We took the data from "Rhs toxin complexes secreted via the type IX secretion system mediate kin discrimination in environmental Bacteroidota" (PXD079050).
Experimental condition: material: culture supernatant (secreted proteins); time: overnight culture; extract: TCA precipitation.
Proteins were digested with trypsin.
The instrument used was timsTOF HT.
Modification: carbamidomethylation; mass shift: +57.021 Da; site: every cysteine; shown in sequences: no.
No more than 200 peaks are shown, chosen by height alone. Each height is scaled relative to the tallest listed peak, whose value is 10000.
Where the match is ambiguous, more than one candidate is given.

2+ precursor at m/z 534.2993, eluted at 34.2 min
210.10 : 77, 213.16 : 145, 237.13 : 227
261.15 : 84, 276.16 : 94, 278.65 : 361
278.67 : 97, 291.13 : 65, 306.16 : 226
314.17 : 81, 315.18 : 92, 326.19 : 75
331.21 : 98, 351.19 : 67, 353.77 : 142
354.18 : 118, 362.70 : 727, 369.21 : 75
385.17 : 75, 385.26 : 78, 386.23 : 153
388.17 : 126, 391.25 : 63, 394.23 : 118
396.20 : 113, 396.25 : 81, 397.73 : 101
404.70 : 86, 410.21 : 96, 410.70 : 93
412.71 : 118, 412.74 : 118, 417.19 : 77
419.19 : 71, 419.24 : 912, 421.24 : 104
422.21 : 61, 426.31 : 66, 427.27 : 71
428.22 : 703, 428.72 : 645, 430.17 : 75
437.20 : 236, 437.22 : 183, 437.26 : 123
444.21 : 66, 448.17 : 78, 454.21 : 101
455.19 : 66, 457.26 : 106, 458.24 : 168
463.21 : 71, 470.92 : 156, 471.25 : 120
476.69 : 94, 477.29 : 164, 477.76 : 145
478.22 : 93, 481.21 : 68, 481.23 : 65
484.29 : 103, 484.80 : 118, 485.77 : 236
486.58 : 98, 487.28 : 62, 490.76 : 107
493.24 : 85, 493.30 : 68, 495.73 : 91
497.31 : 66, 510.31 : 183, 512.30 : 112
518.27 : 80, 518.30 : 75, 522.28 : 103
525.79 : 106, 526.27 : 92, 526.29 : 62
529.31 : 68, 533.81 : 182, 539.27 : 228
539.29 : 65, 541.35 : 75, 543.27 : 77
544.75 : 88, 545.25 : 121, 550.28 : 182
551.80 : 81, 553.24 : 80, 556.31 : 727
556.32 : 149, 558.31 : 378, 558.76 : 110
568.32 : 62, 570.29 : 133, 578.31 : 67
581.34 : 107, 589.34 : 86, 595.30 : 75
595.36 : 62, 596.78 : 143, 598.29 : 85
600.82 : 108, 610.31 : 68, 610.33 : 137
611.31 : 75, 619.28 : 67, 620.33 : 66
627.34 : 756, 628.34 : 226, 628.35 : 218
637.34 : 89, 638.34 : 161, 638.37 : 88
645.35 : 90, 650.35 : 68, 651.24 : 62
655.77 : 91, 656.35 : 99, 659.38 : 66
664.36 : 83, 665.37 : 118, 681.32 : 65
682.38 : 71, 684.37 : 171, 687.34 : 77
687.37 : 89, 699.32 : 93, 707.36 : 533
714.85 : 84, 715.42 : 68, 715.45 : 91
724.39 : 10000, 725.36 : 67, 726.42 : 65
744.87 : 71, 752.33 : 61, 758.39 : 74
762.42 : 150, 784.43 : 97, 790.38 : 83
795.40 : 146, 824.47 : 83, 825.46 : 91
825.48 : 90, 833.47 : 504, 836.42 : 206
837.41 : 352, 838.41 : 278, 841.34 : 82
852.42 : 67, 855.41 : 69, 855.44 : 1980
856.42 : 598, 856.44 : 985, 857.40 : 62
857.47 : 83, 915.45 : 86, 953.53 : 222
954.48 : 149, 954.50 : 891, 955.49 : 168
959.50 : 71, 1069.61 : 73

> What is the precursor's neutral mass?
Subtract 1.00728 from the m/z and multiply the result by 2: 1066.584 Da.

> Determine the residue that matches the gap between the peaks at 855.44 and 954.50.
gap=99.06; residue=valine (V); residue mass=99.07

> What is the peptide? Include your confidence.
{"IVMPAHLMR": "99%"}

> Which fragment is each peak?
y2 = 306.16, y3 = 419.24, y4 = 556.31, y4^2 = 278.65, y5 = 627.34, y5^2 = 314.17, y6 = 724.39, y6^2 = 362.70, y7 = 855.44, y7^2 = 428.22, y8 = 954.50, y8^2 = 477.76, b2 = 213.16, b5 = 512.30, y4-NH3 = 539.27, y5-NH3 = 610.31, y6-NH3 = 707.36, y6-NH3^2 = 354.18, b3-H2O = 326.19, a5 = 484.29, parent-NH3^2 = 525.79, int(MPAH) = 437.20, int(PAHLM) = 550.28, y7^2+i = 428.72, parent-NH3^2+i = 526.29, y5+i = 628.34, y7+i = 856.44

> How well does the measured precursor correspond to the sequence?
Calculation gives m/z 534.2963, hence an error of +5.7 ppm.

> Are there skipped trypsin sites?
Count: 0.